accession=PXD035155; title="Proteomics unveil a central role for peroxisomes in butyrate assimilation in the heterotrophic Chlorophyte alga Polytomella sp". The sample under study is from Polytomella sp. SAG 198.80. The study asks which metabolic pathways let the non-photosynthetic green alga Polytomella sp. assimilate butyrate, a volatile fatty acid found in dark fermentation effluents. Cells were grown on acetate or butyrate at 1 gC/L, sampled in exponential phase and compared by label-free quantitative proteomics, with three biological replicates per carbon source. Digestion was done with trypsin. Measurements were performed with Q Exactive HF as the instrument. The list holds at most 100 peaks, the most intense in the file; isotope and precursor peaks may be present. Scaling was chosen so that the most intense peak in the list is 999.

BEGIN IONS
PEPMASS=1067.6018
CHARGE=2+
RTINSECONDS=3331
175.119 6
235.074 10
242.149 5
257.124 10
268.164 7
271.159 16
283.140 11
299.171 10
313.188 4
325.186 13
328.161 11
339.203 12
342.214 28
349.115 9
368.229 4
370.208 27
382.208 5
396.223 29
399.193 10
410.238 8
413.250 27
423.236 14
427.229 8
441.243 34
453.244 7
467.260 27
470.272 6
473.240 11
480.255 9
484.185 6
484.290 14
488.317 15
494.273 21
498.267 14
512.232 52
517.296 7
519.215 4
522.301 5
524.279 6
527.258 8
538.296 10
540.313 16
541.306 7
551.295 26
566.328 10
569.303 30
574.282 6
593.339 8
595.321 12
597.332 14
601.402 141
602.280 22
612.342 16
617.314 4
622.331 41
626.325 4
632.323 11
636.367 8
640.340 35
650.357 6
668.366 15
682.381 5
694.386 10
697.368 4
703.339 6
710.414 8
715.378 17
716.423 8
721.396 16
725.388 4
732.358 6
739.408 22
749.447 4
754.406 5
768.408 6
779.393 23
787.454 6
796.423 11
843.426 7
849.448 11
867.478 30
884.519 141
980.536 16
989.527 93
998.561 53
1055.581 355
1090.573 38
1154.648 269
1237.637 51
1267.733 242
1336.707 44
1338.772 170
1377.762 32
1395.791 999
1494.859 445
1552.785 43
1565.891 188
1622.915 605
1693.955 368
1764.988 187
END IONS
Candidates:
1. AGAGLAAGAVGALVGNPADLSLIR	99%
Modified residues: none; Monoisotopic mass: 2133.1906 Da; Mass error: -0.7 ppm; Matched intensity: 83%; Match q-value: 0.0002; Protein: Uncharacterized protein (PPAR00522_LOCUS8147, A0A6U0UXS4); Observed mass: 2133.189 Da
Assignments:
y1: 175.119
y4: 488.317
y5: 601.402
y6: 716.423
y8: 884.519
y9: 998.561
y10: 1055.581
y11: 1154.648
y12: 1267.733
y13: 1338.772
y14: 1395.791
y15: 1494.859
y16: 1565.891
y17: 1622.915
y18: 1693.955
y19: 1764.988
b4: 257.124
b5: 370.208
b6: 441.243
b8: 569.303
b9: 640.340
b10: 739.408
b11: 796.423
b6-H2O: 423.236
b7-H2O: 494.273
b8-H2O: 551.295
b9-H2O: 622.331
b10-H2O: 721.396
b12-H2O: 849.448
a5: 342.214
a6: 413.250
a8: 541.306
a9: 612.342
internal AGL: 242.149
internal NPA: 283.140
internal GAGL: 299.171
internal AGLA: 313.188